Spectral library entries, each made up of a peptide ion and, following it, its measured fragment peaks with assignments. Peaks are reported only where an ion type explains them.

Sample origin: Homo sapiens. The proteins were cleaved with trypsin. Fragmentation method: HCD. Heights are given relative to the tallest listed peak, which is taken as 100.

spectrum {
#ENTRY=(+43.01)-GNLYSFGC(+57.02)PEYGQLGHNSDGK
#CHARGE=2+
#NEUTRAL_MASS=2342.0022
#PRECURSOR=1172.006
(129.102,6) <y1-18>
(204.134,19) <y2>
(215.077,29) <b2>
(300.166,34) <a3>
(328.160,100) <b3>
(406.193,9) <y4>
(491.224,39) <b4>
(520.234,13) <y5>
(560.244,21) <b5-18>
(578.254,12) <b5>
(657.290,9) <y6>
(701.319,7) <y13^2>
(707.313,18) <b6-18>
(714.313,23) <y7>
(782.344,9) <b7>
(809.845,6) <y15^2>
(827.400,13) <y8>
(883.380,11) <y16^2>
(926.902,15) <y17^2>
(1008.427,11) <y18^2>
(1012.476,20) <y10>
(1121.992,6) <y20^2>
(1163.497,25) <precursor-17^2>
(1175.542,15) <y11>
(1384.620,6) <y13-17>
(1401.636,58) <y13>
(1561.664,8) <y14>
(1618.694,26) <y15>
(1765.752,10) <y16>
(1852.778,14) <y17>
}
Probability: 99%